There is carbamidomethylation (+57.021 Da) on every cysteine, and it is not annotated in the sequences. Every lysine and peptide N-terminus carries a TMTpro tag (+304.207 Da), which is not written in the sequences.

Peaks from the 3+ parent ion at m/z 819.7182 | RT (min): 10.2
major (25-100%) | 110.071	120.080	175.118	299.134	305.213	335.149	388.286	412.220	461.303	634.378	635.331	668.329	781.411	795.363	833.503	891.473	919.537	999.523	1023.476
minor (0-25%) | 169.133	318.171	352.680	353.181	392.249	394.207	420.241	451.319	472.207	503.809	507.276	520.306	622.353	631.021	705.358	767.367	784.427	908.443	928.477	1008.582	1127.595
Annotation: 175.118 is y1 | 335.149 is y2 | 472.207 is y3 | 668.329 is y5 | 781.411 is y6 | 928.477 is y7 | 999.523 is y8 | 1127.595 is y9 | 420.241 is b1 | 507.276 is b2 | 635.331 is b3 | 795.363 is b4 | 908.443 is b5 | 1023.476 is b6 | 392.249 is a1 | 767.367 is a4 | 110.071 is imm. H | 120.080 is imm. F | 305.213 is whole tag
Proposed peptide: DSQCIDCFQAFLPVHCR
Est. probability: 0.99
Molecular formula: C99[13C]7H162N28[15N]2O31S3
Calculated monoisotopic mass: 2456.1360 Da
Bond coverage: 14 of 16
Protein: GPI alpha-1,4-mannosyltransferase I, stabilizing subunit (PIGX, Q8TBF5)
Neutral mass: 2456.133 Da

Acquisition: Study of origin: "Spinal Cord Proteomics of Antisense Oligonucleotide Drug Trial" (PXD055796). The origin of the sample is Homo sapiens. The sample: run type: fraction series; material: spinal cord tissue; extract: high-pH reversed-phase peptide fraction; fraction: 87. Proteolysis: trypsin. Recorded with HCD fragmentation (instrument: Orbitrap Astral).